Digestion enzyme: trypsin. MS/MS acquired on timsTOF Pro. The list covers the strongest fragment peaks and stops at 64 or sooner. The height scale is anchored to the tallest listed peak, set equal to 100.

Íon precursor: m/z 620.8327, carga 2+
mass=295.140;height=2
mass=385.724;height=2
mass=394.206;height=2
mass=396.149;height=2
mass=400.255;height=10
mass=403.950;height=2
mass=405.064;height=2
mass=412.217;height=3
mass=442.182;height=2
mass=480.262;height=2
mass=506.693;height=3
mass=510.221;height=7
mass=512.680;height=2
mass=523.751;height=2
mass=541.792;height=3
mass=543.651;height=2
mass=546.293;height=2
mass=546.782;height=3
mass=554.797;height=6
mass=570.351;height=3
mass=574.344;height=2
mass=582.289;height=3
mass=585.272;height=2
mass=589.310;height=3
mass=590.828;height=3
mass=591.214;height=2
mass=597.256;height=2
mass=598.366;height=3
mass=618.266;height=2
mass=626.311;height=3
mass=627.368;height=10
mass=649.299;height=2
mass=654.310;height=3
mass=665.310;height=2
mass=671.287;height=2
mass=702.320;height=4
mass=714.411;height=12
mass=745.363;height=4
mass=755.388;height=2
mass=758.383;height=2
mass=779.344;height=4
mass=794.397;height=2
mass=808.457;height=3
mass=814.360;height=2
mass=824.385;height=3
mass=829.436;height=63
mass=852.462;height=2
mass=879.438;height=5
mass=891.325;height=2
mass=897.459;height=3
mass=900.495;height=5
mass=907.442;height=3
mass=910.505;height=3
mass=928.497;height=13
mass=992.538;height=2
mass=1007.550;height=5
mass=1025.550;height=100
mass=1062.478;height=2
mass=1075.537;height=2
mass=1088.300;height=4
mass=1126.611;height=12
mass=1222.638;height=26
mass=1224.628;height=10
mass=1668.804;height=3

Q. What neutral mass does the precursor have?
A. Subtract 1.00728 from the m/z and multiply the result by 2: 1239.651 Da.

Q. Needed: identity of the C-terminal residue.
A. Lysine, symbol K.

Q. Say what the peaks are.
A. 400.255 y4 | 570.351 y6 +GI | 627.368 y7 +G | 714.411 y8 +S | 829.436 y9 +N(deam) | 928.497 y10 +V | 1025.550 y11 +P | 1126.611 y12 +T | 412.217 b4 | 671.287 b7 +N(deam)SG | 910.505 y10-18 | 1007.550 y11-18 | 554.797 y12-18^2 | 295.140 b3-18 | 394.206 b4-18 | 510.221 b5-17 | 597.256 b6-17 | 824.385 b9-17

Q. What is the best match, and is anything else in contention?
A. {"NTPVN(deam)SGGIGPVK": "secure, 99%"}